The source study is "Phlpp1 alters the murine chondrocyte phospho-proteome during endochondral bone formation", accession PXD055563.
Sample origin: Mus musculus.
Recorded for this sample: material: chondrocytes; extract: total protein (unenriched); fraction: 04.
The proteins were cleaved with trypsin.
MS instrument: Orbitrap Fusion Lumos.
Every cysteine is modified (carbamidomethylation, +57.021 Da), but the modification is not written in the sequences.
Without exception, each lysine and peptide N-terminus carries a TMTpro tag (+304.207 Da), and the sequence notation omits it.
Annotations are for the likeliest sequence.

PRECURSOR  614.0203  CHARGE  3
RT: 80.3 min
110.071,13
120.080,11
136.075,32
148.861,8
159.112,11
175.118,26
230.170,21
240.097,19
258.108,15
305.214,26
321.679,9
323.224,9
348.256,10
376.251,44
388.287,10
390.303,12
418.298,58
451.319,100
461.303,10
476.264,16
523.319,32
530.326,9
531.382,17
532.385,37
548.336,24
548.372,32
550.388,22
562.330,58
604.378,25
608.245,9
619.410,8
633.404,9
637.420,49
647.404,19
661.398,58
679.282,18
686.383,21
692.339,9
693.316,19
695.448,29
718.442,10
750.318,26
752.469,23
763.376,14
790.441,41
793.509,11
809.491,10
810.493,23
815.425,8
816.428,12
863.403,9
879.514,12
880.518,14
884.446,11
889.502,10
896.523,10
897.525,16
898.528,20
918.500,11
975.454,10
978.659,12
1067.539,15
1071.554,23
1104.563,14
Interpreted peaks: 451.319 y1, 550.388 y2, 637.420 y3, 793.509 y5, 376.251 b1, 562.330 b2, 661.398 b3, 790.441 b4, 918.500 b5, 1104.563 b7, 619.410 y3-18, 348.256 a1, 633.404 a3, 305.214 cleaved tag
Peptide: AWVEQEGVSVK - almost certain, 99%
Modified residues: only the fixed ones; Calculated mass: 1839.0387 Da; Intensity explained: 35%; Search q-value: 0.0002; Residues whose order the peaks leave open: none